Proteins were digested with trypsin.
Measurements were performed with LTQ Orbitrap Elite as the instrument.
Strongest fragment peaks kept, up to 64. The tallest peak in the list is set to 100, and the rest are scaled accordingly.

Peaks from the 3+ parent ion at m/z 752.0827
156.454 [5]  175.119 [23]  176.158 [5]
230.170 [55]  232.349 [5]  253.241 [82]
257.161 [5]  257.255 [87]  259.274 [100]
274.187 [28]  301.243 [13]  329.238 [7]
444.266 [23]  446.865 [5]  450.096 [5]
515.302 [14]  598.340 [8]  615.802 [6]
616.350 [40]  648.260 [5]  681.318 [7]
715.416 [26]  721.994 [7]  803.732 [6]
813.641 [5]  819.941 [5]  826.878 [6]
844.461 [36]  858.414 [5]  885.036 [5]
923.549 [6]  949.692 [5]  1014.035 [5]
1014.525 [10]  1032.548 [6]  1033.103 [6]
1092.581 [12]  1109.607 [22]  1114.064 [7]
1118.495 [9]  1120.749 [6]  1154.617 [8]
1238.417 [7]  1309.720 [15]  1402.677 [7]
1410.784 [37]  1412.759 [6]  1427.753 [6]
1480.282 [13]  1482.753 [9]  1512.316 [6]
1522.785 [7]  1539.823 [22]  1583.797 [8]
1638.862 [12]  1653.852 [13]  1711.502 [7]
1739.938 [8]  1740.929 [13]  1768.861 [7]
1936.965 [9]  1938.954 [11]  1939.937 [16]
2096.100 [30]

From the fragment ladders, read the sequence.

For the precursor at m/z 752.0827 in charge state 3+, the neutral mass is 2253.226 Da.

y ladder (C-terminus first), start = water + proton (19.018):
y1 175.119: +156.101 = R
y2 274.187: +99.068 = V
y 923.549: +649.362 = residues not identified by this step
y 1109.607: +186.058 = a gap, perhaps A + D, or E + G
y 1309.720: +200.113 = a gap, perhaps L/I + S, or T + V
y 1410.784: +101.064 = T
y 1539.823: +129.039 = E
y 1739.938: +200.115 = a gap, perhaps L/I + S, or T + V
MH+ - last y ion: 514.30 = a gap, perhaps E + R, or V + W, after taking off the terminal +229.16

b ions, from the N-terminus, starting at a proton (1.007):
b1 329.238: +328.231 = V with the terminal +229.16
b2 444.266: +115.028 = D
b3 515.302: +71.036 = A
b4 616.350: +101.048 = T
b5 715.416: +99.066 = V
b6 844.461: +129.045 = E
b8 1032.548: +188.087 = a gap, perhaps S + T

Joining the ladders at b 1032.548 and y 1309.720: 87.03 = S
Joining the ladders at b 1032.548 and y 1109.607: 113.09 = L/I

The steps fix [+229.1629]-VDATVETSL(186.058 Da)(649.362 Da)VR, where a mass stands for residues that they leave open. I and L are not distinguished.

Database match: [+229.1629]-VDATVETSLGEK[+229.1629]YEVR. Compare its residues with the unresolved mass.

GE accounts for the 186.058 gap (calc. 186.064).
K[+229.1629]YE accounts for the 649.362 gap (calc. 649.364).
The whole peptide comes to 2253.226 Da, against 2253.226 measured.

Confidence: 0.99
Fragment ions: 175.119 -> y1, 230.170 -> tag ion, 257.161 -> y2-NH3, 274.187 -> y2, 301.243 -> a1, 329.238 -> b1, 444.266 -> b2, 515.302 -> b3, 598.340 -> b4-H2O, 616.350 -> b4, 715.416 -> b5, 819.941 -> y12++, 844.461 -> b6, 923.549 -> y5, 1014.525 -> b8-H2O, 1032.548 -> b8, 1092.581 -> y7-NH3, 1109.607 -> y7, 1309.720 -> y9, 1410.784 -> y10, 1522.785 -> y11-NH3, 1539.823 -> y11, 1739.938 -> y13, 1740.929 -> y13 iso1